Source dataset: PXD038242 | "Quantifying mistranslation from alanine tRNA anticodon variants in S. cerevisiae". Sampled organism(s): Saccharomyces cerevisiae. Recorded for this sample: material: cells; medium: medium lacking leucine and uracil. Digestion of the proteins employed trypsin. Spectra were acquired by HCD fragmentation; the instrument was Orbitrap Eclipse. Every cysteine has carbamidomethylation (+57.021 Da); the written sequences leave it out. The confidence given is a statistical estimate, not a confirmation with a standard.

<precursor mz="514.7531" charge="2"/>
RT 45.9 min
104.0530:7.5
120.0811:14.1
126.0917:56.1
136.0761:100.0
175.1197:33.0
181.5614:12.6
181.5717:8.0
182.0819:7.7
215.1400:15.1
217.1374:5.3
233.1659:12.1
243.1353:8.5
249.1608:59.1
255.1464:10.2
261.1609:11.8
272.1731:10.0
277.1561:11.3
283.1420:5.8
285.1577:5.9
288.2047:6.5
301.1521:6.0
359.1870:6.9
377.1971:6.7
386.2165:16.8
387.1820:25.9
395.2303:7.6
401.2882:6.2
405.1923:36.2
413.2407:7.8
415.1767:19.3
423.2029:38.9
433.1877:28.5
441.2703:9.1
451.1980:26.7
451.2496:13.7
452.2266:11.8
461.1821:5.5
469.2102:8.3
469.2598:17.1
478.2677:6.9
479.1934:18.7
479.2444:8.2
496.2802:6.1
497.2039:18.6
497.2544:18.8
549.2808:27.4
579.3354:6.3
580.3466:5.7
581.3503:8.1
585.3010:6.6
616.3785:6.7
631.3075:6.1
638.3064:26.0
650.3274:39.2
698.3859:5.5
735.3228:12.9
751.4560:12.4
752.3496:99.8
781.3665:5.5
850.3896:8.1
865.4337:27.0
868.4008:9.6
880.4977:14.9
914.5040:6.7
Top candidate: YLNWNYR, probability 0.99
Modified residues: none
Elemental formula: C49H65N13O12
Calculated mass: 1027.4876 Da
Precursor error: +4.0 ppm
Explained intensity: 36%
Residues the ladder does not order: N5-Y6
Ion assignments: immonium Y (136.0761) | y1 (175.1197) | a2 (249.1608) | b2 (277.1561) | int(NWN) (415.1767) | y3 (452.2266) | y4 (638.3064) | y5-NH3 (735.3228) | y5 (752.3496) | y6 (865.4337)